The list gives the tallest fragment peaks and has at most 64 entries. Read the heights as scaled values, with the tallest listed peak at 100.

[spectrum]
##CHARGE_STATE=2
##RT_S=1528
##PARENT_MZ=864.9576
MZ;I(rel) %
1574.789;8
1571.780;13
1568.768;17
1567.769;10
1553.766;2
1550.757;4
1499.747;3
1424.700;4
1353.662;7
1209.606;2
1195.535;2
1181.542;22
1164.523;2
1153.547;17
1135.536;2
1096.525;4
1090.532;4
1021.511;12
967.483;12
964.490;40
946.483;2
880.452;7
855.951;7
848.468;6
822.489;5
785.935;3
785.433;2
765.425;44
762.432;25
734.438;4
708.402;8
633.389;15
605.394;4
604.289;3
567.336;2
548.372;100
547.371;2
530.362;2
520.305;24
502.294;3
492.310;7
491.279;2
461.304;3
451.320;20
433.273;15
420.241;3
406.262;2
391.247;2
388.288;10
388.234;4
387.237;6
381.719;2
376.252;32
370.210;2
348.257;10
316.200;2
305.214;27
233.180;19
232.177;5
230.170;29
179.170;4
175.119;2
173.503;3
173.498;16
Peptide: [TMTpro]-AGSLESDGC[Carbamidomethyl]PK[TMTpro] (99%)
Modifications: a TMTpro tag on the N-terminus, carbamidomethylation on C9 and a TMTpro tag on K11
Chemical formula: C60[13C]14H123N15[15N]4O25S
Monoisotopic mass: 1727.9009 Da
Bonds covered: 10 of 10
Taxon: Rattus norvegicus
Stretches of unproven order: none
Peak assignments: 451.32 y1, 548.37 y2, 708.40 y3, 765.43 y4, 880.45 y5, 967.48 y6, 1096.53 y7, 1209.61 y8, 1353.66 y10, 376.25 b1, 433.27 b2, 520.31 b3, 633.39 b4, 762.43 b5, 964.49 b7, 1021.51 b8, 1181.54 b9, 530.36 y2-18, 502.29 b3-18, 946.48 b7-18, 348.26 a1, 492.31 a3, 605.39 a4, 734.44 a5, 1153.55 a9, 855.95 precursor-18(2+), 305.21 intact tag

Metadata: The sample was obtained from Rattus norvegicus. Sample conditions: material: whole brain. The enzyme used for digestion was trypsin. Spectra were recorded on Orbitrap Fusion using HCD fragmentation.